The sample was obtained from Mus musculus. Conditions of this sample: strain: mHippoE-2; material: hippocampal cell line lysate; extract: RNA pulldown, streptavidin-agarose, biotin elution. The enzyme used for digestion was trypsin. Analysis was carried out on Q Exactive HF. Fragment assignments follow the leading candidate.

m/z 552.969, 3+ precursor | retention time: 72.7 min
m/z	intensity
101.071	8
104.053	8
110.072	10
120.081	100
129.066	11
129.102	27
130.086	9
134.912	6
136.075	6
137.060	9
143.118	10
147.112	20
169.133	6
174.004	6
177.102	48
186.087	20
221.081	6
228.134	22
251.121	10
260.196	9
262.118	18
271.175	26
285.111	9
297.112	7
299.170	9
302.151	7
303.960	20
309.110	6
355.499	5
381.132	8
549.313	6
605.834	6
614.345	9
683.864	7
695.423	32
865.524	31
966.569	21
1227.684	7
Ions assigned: y1+ +K 147.112, y2+ +L 260.196, y6+ 695.423, y8+ +GI 865.524, y9+ +T 966.569, y11+ +FN 1227.684, y11++ 614.345, b2+ +AG 129.066, b3+ +G 186.087, b4+ +L 299.170, y1-H2O+ 129.102, y1-NH3+ 130.086, y11-NH3++ 605.834, a2+ 101.071, a4+ 271.175, internal GGL 228.134, internal FN 262.118, internal GLM 302.151, immonium M 104.053, immonium H 110.072, immonium F 120.081
Hits:
  AGGLMFNTGIGQHILK: 99%
Elemental formula: C74H121N21O20S | Monoisotopic mass: 1655.8817 Da | Intensity explained: 70% | Backbone bonds with an ion: 9 of 15 | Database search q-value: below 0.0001 | Organism: Mus musculus | Measured neutral mass: 1655.885 Da | Stretches of unproven order: A1-G2, F6-N7, G9-I10, G11-I14